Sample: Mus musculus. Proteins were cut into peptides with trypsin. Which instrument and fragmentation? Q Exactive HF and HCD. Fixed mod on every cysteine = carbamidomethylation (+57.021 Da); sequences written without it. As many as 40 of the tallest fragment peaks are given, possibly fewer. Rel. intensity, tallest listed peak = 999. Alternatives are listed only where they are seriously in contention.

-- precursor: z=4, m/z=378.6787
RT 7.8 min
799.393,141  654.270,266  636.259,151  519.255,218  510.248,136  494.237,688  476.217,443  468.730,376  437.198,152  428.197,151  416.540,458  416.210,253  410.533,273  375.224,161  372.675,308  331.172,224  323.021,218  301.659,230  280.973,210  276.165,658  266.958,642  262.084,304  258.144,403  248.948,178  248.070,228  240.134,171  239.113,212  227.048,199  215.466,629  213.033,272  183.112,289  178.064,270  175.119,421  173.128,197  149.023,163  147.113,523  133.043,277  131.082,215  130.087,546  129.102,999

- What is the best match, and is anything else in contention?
  1. SCQVTHEGHTVEK 99%

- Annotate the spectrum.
  129.102 -> y1-H2O; 130.087 -> y1-NH3; 133.043 -> imm C(cam); 147.113 -> y1; 248.070 -> b2; 258.144 -> y2-H2O; 375.224 -> y3; 468.730 -> y8(2+); 510.248 -> y9-H2O(2+); 519.255 -> y9(2+); 799.393 -> y7

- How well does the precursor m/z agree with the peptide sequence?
  The mass error is +1.5 ppm, as the calculated m/z is 378.6781.

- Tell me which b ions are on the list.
  b2.